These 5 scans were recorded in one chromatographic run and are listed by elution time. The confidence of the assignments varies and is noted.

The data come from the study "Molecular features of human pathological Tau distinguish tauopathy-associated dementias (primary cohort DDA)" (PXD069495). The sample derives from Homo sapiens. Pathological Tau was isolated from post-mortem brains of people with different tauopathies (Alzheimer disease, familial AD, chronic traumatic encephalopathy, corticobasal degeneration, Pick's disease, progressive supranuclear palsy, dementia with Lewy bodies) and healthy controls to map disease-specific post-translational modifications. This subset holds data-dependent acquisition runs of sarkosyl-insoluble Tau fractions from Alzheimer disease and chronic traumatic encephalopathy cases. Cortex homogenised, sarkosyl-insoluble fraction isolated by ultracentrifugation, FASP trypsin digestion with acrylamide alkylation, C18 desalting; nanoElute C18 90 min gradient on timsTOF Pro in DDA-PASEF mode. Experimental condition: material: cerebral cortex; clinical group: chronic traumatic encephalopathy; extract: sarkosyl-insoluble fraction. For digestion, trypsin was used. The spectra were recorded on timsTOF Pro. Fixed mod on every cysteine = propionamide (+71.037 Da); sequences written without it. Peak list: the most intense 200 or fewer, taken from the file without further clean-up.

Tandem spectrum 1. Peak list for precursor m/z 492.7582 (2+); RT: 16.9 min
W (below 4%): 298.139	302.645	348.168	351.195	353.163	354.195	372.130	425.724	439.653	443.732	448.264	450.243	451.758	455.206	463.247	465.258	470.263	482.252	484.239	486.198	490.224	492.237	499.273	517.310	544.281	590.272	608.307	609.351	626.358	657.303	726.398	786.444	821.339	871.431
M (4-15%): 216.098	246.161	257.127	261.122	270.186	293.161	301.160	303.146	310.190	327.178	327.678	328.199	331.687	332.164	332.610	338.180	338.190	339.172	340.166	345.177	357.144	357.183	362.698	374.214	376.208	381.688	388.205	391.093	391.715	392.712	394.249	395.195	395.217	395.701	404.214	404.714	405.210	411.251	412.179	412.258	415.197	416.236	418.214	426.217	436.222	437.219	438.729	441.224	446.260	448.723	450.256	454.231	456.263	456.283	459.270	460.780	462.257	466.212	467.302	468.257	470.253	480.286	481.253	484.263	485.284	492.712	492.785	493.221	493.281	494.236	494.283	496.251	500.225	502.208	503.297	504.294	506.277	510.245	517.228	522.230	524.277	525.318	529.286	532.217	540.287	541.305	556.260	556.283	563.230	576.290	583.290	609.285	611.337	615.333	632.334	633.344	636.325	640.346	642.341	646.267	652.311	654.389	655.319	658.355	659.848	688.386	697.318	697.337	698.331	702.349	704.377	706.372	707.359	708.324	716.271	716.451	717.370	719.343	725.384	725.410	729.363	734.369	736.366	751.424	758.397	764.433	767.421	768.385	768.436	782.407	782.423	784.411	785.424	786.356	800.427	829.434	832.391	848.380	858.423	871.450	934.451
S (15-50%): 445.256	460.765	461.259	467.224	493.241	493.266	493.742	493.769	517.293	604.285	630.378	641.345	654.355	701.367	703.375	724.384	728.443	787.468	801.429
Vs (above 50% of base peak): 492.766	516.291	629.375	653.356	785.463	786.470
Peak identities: y4+ = 459.27 | y5+ = 516.29 | y6+ = 653.36 | y6++ = 327.18 | y7+ = 724.38 | y7++ = 362.70 | y8+ = 871.43 | y8++ = 436.22 | b2+ = 261.12 | b3+ = 332.16 | y5-NH3+ = 499.27 | y6-NH3+ = 636.33 | y7-NH3+ = 707.36 | y8-CH4SO++ = 404.21 | p-NH3++ = 484.24 | y6++ isotope = 327.68 | y8-CH4SO++ isotope = 404.71 | y5+ isotope = 517.29 | y6+ isotope = 654.36 | y7+ isotope = 725.38
Possible peptides: {"LM(+15.99)AHGLGNR": 0.98}

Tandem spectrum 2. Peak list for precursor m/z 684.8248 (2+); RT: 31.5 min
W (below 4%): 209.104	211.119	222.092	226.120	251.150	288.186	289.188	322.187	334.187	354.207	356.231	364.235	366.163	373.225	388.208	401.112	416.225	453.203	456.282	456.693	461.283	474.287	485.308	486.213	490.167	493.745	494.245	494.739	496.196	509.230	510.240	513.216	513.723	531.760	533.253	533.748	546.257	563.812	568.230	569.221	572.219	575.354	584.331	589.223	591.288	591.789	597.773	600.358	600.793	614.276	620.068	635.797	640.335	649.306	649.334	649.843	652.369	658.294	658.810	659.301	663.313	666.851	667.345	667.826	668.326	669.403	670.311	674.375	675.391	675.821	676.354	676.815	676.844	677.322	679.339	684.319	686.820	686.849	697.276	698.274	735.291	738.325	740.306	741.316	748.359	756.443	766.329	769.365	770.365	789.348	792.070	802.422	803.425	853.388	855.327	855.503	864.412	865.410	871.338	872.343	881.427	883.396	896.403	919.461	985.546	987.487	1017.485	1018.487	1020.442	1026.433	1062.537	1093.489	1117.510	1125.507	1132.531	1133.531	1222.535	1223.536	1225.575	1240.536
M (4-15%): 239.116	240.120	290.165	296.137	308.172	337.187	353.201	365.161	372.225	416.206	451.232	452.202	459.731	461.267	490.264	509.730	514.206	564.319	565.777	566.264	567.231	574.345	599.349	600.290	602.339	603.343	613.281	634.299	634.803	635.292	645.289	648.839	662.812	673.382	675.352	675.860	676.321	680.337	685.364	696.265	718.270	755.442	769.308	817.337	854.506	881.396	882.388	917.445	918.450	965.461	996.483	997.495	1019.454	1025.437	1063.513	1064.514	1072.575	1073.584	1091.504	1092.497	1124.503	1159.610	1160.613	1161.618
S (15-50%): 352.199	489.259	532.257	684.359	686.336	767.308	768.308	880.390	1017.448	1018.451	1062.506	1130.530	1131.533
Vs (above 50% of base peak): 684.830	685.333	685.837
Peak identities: y3+ = 452.20 | y4+ = 567.23 | y5+ = 696.27 | y6+ = 767.31 | y7+ = 880.39 | y8+ = 1017.45 | y8++ = 509.23 | y9+ = 1130.53 | y9++ = 565.78 | y10++ = 634.30 | b2+ = 239.12 | b3+ = 352.20 | b4+ = 489.26 | b5+ = 602.34 | b6+ = 673.38 | b6++ = 337.19 | b7+ = 802.42 | b8+ = 917.45 | b9+ = 1091.50 | b9++ = 546.26 | b10+ = 1222.54 | b3-H2O+ = 334.19 | b5-H2O+ = 584.33 | a2+ = 211.12 | a5+ = 574.35 | p-H2O++ = 675.82 | p-NH3++ = 676.32 | internal HL = 251.15 | internal HLA = 322.19 | internal LHL = 364.24 | internal HLH = 388.21 | internal HLAE = 451.23 | b2+ isotope = 240.12 | b3+ isotope = 353.20 | b3+ 2nd isotope = 354.21 | y3+ isotope = 453.20 | b4+ isotope = 490.26 | y8++ isotope = 509.73 | y4+ isotope = 568.23 | b5+ isotope = 603.34 | y10++ isotope = 634.80 | y6+ isotope = 768.31 | y6+ 2nd isotope = 769.31 | y7+ isotope = 881.40 | b8+ isotope = 918.45 | b8+ 2nd isotope = 919.46 | y8+ isotope = 1018.45 | y8+ 2nd isotope = 1019.45 | y9+ isotope = 1131.53 | y9+ 2nd isotope = 1132.53 | y9+ 3rd isotope = 1133.53 | b10+ isotope = 1223.54
Possible peptides: {"THLHLAEDCMK": 0.99}

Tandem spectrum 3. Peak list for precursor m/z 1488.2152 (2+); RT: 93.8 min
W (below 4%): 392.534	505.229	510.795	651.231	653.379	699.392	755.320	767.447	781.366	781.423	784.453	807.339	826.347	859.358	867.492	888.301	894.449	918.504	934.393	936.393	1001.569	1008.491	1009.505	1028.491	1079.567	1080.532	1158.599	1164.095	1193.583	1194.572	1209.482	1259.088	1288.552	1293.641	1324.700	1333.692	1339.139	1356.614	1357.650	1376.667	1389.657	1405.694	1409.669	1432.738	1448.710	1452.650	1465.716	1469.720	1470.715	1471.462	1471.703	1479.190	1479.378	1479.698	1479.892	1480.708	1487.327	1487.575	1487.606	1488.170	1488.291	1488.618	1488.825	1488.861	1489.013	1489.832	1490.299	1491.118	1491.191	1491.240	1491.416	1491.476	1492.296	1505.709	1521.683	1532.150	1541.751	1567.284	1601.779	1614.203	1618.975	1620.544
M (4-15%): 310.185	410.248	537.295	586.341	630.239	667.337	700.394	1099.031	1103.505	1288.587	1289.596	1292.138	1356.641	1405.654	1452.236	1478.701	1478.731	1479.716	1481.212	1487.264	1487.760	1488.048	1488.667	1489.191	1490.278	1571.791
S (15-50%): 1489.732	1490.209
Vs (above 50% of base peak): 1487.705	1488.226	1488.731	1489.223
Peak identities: y7+ = 781.37 | y8+ = 894.45 | y9+ = 1008.49 | y11+ = 1193.58 | y12+ = 1356.64 | y13+ = 1469.72 | b13+ = 1405.65 | b15-H2O+ = 1601.78 | p-NH3++ = 1479.72 | y12+ isotope = 1357.65
Possible peptides: {"ISVVWN(+0.98)DDSSSTLTIYNANIDDAGIYK": 0.10, "ISVVWNDDSSSTLTIYNANIDDAGIYK at M+1": 0.10, "ISVVWNDDSSSTLTIYNAN(+0.98)IDDAGIYK": 0.05}

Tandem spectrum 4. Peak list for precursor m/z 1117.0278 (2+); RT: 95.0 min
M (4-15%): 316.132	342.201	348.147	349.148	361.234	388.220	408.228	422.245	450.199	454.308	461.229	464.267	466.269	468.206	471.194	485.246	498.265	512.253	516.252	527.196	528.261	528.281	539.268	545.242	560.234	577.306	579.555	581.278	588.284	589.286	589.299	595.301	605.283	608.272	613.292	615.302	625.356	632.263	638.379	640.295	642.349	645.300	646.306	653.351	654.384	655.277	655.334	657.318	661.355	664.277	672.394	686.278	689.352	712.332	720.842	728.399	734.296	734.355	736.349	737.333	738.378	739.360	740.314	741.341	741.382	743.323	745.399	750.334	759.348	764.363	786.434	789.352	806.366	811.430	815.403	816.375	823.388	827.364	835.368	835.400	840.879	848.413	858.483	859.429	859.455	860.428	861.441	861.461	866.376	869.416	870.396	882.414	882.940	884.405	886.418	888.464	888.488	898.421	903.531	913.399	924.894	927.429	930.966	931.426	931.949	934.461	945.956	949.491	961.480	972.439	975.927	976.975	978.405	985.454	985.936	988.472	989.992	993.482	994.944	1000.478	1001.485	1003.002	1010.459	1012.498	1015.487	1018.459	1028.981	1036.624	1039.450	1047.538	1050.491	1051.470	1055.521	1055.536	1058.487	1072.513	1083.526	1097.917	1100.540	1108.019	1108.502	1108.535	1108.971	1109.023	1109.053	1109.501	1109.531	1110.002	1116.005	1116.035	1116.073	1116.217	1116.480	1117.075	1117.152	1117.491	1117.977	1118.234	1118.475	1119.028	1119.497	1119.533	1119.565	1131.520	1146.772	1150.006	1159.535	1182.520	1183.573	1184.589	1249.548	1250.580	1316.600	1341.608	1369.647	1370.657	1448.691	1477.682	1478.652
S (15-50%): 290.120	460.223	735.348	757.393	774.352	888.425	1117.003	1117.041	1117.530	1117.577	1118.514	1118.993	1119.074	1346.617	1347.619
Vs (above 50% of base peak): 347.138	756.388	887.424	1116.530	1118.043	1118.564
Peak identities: y2+ = 290.12 | y3+ = 347.14 | y4+ = 460.22 | y5+ = 588.28 | y6+ = 735.35 | y8+ = 1050.49 | y10+ = 1249.55 | y11+ = 1346.62 | y12+ = 1477.68 | b6+ = 528.28 | b7+ = 657.32 | b8+ = 756.39 | b9+ = 887.42 | b11+ = 1055.54 | b12+ = 1183.57 | b13+ = 1369.65 | b7-NH3+ = 640.30 | b8-H2O+ = 738.38 | b8-NH3+ = 739.36 | b9-H2O+ = 869.42 | b9-NH3+ = 870.40 | a9+ = 859.43 | p-H2O++ = 1108.02 | p-NH3++ = 1108.50 | internal WE = 316.13 | internal PAQWEF = 759.35 | y4+ isotope = 461.23 | y5+ isotope = 589.29 | y6+ isotope = 736.35 | b8+ isotope = 757.39 | a9+ isotope = 860.43 | b9+ isotope = 888.43 | y11+ isotope = 1347.62 | b13+ isotope = 1370.66
Possible peptides: {"IAGTNAEVMPAQWEFQIGPC": 0.99}

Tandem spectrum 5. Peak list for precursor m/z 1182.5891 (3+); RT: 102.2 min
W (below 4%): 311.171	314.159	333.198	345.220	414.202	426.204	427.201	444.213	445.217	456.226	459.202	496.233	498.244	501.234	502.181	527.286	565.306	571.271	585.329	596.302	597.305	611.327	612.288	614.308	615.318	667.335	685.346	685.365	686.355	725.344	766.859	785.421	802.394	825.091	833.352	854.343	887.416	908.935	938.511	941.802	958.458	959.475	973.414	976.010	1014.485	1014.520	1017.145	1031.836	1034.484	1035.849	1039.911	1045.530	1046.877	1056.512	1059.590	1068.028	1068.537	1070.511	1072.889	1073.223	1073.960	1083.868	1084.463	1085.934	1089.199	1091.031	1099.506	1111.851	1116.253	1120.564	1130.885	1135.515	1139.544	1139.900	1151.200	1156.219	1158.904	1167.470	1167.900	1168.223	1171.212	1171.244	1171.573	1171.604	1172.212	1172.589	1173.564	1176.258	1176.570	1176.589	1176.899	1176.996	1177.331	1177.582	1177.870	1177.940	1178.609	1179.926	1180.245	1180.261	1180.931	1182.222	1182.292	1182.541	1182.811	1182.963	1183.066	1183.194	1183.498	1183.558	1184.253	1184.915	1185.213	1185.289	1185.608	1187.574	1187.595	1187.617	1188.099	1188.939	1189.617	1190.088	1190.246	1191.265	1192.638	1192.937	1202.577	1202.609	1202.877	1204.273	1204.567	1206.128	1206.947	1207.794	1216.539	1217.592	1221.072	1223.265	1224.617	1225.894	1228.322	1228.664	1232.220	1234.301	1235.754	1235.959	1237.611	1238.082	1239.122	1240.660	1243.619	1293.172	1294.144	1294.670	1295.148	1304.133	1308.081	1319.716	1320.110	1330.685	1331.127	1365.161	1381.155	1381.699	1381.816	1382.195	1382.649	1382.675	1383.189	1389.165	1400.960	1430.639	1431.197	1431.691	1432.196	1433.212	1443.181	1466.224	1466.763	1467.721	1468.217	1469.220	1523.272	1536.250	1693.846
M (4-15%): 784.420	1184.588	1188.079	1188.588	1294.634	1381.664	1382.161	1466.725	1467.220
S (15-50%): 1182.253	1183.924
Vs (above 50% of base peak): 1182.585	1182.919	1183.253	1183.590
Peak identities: no assignments
Possible peptides: no reliable match